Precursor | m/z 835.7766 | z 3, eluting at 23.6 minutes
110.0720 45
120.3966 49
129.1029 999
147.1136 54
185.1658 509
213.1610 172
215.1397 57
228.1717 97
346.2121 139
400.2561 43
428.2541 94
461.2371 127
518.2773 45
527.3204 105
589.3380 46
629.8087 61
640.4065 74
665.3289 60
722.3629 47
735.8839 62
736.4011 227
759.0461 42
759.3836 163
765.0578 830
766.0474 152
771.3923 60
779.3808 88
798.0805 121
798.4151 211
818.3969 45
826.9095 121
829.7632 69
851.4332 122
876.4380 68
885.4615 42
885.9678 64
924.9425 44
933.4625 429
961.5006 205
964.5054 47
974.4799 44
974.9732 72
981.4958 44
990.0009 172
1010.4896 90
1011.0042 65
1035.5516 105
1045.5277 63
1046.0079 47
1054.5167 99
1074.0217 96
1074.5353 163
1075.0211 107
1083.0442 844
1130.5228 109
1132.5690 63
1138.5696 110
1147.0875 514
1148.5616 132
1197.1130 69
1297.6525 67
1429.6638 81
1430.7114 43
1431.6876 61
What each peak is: 147.1136 = y1 | 346.2121 = y3 | 461.2371 = y4 | 589.3380 = y5 | 736.4011 = y6 | 851.4332 = y7 | 964.5054 = y8 | 1035.5516 = y9 | 518.2773 = y9(2+) | 1297.6525 = y11 | 933.4625 = y16(2+) | 990.0009 = y17(2+) | 1054.5167 = y18(2+) | 1083.0442 = y19(2+) | 722.3629 = y19(3+) | 1147.0875 = y20(2+) | 765.0578 = y20(3+) | 798.0805 = y21(3+) | 213.1610 = b2 | 527.3204 = b5 | 640.4065 = b6 | 735.8839 = b13(2+) | 771.3923 = b14(2+) | 885.4615 = b16(2+) | 129.1029 = y1-H2O | 1132.5690 = y10-H2O | 924.9425 = y16-NH3(2+) | 981.4958 = y17-NH3(2+) | 1045.5277 = y18-H2O(2+) | 1046.0079 = y18-NH3(2+) | 1074.0217 = y19-H2O(2+) | 1074.5353 = y19-NH3(2+) | 1138.5696 = y20-NH3(2+) | 185.1658 = a2 | 829.7632 = precursor-H2O(3+) | 228.1717 = internal-VK | 428.2541 = internal-KGEI | 798.4151 = y21(3+)+i | 885.9678 = b16(2+)+i
Best hit: IVKGEIPAREDFDALDFKDAQK
Assignment confidence: high
PTMs: none; Monoisotopic mass: 2504.2911 Da; Mass error: +6.7 ppm; Explained intensity: 78%; Bond coverage: 15 of 21; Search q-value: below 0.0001; From protein: Uncharacterized protein (DEACI_0292, A0A8S0XAB8); Position in protein: 74-95; Observed mass: 2504.308 Da

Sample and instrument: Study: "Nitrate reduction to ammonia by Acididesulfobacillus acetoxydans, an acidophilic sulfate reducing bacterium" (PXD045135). Organism: Acididesulfobacillus acetoxydans. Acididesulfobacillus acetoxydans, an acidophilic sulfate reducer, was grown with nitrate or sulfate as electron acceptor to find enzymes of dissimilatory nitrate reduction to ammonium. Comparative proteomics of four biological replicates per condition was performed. Experimental condition: strain: DSM 29876; material: cells; medium: anoxic basal medium with glycerol and yeast extract; time: mid-exponential phase; treatment: nitrate as electron acceptor (20 mM nitrate). The proteins had been digested by trypsin. How were the spectra acquired? On Orbitrap Exploris 480, using HCD.